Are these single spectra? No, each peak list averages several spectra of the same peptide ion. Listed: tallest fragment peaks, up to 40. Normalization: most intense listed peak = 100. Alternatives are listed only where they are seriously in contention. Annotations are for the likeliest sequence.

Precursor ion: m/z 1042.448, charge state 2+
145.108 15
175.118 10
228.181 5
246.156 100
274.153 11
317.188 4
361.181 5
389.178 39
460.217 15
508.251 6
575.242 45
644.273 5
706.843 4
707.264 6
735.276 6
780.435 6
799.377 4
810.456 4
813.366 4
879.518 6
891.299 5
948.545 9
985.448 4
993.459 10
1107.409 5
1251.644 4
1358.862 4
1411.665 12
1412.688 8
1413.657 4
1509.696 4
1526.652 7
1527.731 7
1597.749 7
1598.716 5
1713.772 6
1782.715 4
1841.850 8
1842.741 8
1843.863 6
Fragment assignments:
145.108: intact tag
175.118: y1+
246.156: y2+
274.153: b1+
361.181: y3+
389.178: b2+
460.217: b3+
508.251: y4+
575.242: b4+
735.276: b5+
780.435: y5+
799.377: y13-H3PO4++
813.366: b12-H3PO4++
879.518: y6+
948.545: y7-H3PO4+
993.459: p-H3PO4++
1107.409: b9-H3PO4+
1251.644: y10-H3PO4+
1411.665: y11-H3PO4+
1412.688: y11-H3PO4+ isotope
1597.749: y13-H3PO4+
Putative peptide: [iTRAQ4plex]-EDADC[Carbamidomethyl]SSES[Phospho]VK[iTRAQ4plex]FDAR - 0.80 or [iTRAQ4plex]-EDADC[Carbamidomethyl]SS[Phospho]ESVK[iTRAQ4plex]FDAR - 0.10 or [iTRAQ4plex]-EDADC[Carbamidomethyl]S[Phospho]SESVK[iTRAQ4plex]FDAR - 0.05
Localization is not certain.
Organism: Mus musculus

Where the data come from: Sample species: Mus musculus. Precursor fragmentation: HCD.